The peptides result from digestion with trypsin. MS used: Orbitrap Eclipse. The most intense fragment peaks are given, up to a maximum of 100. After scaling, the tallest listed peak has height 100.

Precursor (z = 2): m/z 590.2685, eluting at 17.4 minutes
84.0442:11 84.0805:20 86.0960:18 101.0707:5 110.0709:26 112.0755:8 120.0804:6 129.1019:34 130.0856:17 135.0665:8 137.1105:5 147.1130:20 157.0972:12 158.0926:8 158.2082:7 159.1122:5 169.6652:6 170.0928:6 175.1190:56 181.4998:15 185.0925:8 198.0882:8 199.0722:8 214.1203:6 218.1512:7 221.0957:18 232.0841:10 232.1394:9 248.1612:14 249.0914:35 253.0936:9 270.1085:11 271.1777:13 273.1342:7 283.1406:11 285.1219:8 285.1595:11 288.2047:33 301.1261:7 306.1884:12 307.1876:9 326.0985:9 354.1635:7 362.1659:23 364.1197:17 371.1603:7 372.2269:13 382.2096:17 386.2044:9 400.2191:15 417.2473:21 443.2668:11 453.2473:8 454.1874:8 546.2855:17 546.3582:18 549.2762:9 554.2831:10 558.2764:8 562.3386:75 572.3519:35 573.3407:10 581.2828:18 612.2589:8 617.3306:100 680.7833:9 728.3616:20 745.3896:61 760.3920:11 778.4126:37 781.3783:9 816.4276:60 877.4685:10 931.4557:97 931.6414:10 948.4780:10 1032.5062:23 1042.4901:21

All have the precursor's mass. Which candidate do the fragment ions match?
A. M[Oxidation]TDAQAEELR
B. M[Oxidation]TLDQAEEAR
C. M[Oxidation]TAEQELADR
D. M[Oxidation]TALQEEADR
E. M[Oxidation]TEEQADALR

Candidate A. Matched fragment ions of the b and y series: 11 for A, 4 for B, 4 for C, 4 for D and 5 for E.

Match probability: 0.99
Annotated peaks: 84.0442 is imm(E-H2O), 86.0960 is imm(L/I), 101.0707 is imm(Q), 158.0926 is y1-NH3+, 175.1190 is y1+, 185.0925 is b2-CH4SO+, 221.0957 is a2+, 249.0914 is b2+, 271.1777 is y2-NH3+, 288.2047 is y2+, 364.1197 is b3+, 371.1603 is b4-CH4SO+, 400.2191 is y3-NH3+, 417.2473 is y3+, 546.2855 is y4+, 558.2764 is p-CH4SO++, 617.3306 is y5+, 728.3616 is y6-NH3+, 745.3896 is y6+, 816.4276 is y7+, 931.4557 is y8+, 1032.5062 is y9+